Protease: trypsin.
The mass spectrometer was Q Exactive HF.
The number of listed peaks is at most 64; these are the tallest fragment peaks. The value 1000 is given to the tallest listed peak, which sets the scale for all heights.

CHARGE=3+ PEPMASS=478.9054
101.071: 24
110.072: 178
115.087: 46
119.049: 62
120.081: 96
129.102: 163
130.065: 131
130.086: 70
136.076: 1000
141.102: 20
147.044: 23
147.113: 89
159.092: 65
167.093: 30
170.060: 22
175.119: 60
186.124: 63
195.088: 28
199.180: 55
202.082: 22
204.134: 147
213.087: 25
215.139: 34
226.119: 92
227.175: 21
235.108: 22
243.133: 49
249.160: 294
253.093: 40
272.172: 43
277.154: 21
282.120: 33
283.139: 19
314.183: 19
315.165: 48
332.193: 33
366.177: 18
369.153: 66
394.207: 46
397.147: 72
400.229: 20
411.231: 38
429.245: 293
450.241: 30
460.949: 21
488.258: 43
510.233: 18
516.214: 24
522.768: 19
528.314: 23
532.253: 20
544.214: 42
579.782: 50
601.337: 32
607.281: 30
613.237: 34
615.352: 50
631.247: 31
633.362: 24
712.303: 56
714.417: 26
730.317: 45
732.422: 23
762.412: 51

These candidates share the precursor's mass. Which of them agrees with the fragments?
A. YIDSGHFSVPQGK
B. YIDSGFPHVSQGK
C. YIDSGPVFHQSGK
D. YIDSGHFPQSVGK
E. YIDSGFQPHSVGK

YIDSGHFSVPQGK, choice A.

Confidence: high
Annotated peaks: 101.07: imm(Q), 110.07: imm(H), 120.08: imm(F), 129.10: y1-H2O, 130.09: y1-NH3, 136.08: imm(Y), 147.11: y1, 167.09: int(GH-CO), 186.12: y2-H2O, 195.09: int(GH), 204.13: y2, 226.12: int(PQ), 235.11: int(FS), 249.16: a2, 277.15: b2, 282.12: int(SGH), 283.14: int(PQG), 314.18: y3-H2O, 315.17: y3-NH3, 332.19: y3, 397.15: int(DSGH), 429.25: y4, 450.24: y8++, 528.31: y5, 579.78: y11++, 607.28: b11-H2O++, 615.35: y6, 762.41: y7